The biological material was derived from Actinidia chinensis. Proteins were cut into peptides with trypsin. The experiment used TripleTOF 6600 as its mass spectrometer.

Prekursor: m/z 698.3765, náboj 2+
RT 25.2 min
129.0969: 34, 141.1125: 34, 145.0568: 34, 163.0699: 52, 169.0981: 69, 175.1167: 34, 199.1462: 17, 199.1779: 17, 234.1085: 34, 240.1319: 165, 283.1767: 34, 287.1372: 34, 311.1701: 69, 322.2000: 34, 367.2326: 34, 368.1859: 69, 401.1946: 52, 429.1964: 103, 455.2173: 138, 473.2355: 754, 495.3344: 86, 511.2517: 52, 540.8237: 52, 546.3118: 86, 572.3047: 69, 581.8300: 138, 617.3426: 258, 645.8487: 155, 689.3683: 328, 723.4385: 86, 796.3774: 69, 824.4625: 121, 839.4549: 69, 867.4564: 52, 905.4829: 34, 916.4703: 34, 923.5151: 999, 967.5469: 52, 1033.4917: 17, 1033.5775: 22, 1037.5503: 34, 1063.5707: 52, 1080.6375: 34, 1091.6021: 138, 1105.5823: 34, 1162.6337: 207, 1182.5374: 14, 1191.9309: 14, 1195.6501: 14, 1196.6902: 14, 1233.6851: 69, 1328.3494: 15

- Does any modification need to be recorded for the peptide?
  Modifications to report: none.

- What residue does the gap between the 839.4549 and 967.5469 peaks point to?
  The match is lysine (K): gap 128.0920, residue mass 128.0950.

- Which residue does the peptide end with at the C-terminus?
  S, that is, serine.

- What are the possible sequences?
  AEDLKPVAVPAAAGS
Probability: 99%

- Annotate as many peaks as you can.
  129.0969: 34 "unknown", 141.1125: 34 "unknown", 145.0568: 34 "unknown", 163.0699: 52 "y2", 169.0981: 69 "int. PA", 175.1167: 34 "unknown", 199.1462: 17 "unknown", 199.1779: 17 "unknown", 234.1085: 34 "y3", 240.1319: 165 "int. PAA", 283.1767: 34 "unknown", 287.1372: 34 "y4-H2O", 311.1701: 69 "int. PAAA", 322.2000: 34 "unknown", 367.2326: 34 "int. PVAV", 368.1859: 69 "unknown", 401.1946: 52 "unknown", 429.1964: 103 "b4", 455.2173: 138 "y6-H2O", 473.2355: 754 "y6", 495.3344: 86 "unknown", 511.2517: 52 "unknown", 540.8237: 52 "y12²⁺", 546.3118: 86 "b11²⁺", 572.3047: 69 "y7", 581.8300: 138 "b12²⁺", 617.3426: 258 "b13²⁺", 645.8487: 155 "b14²⁺", 689.3683: 328 "p-H2O²⁺", 723.4385: 86 "unknown", 796.3774: 69 "unknown", 824.4625: 121 "b8", 839.4549: 69 "y10", 867.4564: 52 "unknown", 905.4829: 34 "unknown", 916.4703: 34 "unknown", 923.5151: 999 "b9", 967.5469: 52 "y11", 1033.4917: 17 "unknown", 1033.5775: 22 "unknown", 1037.5503: 34 "unknown", 1063.5707: 52 "unknown", 1080.6375: 34 "y12", 1091.6021: 138 "b11", 1105.5823: 34 "unknown", 1162.6337: 207 "b12", 1182.5374: 14 "unknown", 1191.9309: 14 "unknown", 1195.6501: 14 "y13", 1196.6902: 14 "unknown", 1233.6851: 69 "b13", 1328.3494: 15 "unknown"

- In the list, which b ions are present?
  b4, b8, b9, b11, b12, b13 and b14.